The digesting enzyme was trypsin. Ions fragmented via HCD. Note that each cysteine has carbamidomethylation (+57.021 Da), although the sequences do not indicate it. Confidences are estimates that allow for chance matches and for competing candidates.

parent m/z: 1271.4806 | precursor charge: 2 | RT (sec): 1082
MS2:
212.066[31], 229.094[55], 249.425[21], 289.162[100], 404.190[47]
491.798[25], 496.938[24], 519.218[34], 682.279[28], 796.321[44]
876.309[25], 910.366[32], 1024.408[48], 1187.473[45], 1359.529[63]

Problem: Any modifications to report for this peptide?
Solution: Nope.

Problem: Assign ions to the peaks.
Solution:
- 289.162: y2
- 1359.529: y11
- 229.094: b2
- 1024.408: y8
- 404.190: y3
- 1187.473: y9
- 796.321: y6
- 519.218: y4
- 910.366: y7
- 212.066: b2-NH3
- 682.279: y5

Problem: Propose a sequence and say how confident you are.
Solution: NNYGDNNNNYGDYNNNYDDNR - confident, 99%

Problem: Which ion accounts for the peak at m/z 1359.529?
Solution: The peak at m/z 1359.529 is the ion y11, which here means the last 11 residues (GDYNNNYDDNR), charge 1+.

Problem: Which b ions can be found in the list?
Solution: b2.